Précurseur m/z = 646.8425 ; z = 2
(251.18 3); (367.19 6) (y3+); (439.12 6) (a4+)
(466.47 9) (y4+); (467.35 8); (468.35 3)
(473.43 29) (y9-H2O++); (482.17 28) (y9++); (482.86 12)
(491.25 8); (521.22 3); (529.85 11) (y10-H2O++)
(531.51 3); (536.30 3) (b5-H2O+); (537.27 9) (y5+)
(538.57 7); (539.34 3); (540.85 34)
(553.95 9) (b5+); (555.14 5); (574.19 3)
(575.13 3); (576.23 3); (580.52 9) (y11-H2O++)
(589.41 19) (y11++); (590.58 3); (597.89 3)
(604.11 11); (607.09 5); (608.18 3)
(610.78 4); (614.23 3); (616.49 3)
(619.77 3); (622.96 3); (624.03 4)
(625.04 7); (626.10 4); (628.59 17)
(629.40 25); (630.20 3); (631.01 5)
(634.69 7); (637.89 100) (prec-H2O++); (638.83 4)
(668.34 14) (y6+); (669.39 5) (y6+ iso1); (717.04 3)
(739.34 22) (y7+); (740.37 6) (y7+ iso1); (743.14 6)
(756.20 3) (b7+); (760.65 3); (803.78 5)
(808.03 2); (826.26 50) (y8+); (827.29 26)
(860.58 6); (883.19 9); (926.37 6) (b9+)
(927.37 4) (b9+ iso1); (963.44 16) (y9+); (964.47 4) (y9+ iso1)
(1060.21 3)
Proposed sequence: DTLHSAMAVVSR[Label:13C(6)] (99%)
PTMs: a heavy SILAC label on R12; Formula: C47[13C]6H91N17O18S; Precursor error: +4.2 ppm; Bonds covered: 8 of 11; From protein: E3 ubiquitin-protein ligase HECTD1 (Hectd1, Q69ZR2); Position in protein: 161-172; Organism: Mus musculus; Measured neutral mass: 1291.670 Da; Residues the ladder does not order: T2-L3, V10-R12

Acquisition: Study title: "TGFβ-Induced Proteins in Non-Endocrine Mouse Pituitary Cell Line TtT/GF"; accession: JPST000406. Species sampled: Mus musculus. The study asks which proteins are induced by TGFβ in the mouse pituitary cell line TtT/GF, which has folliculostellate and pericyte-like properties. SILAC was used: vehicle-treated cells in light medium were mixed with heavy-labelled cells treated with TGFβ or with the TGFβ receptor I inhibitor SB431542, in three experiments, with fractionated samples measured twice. Recorded for this sample: strain: TtT/GF; material: cultured cells; silac mix: vehicle (light) and SB431542 TGFβ receptor I inhibitor (heavy); fraction: fraction 15. Cleavage enzyme: trypsin. Tandem mass spectra were obtained on LTQ Orbitrap. Low-resolution MS/MS; allow 0.5 m/z on fragment masses.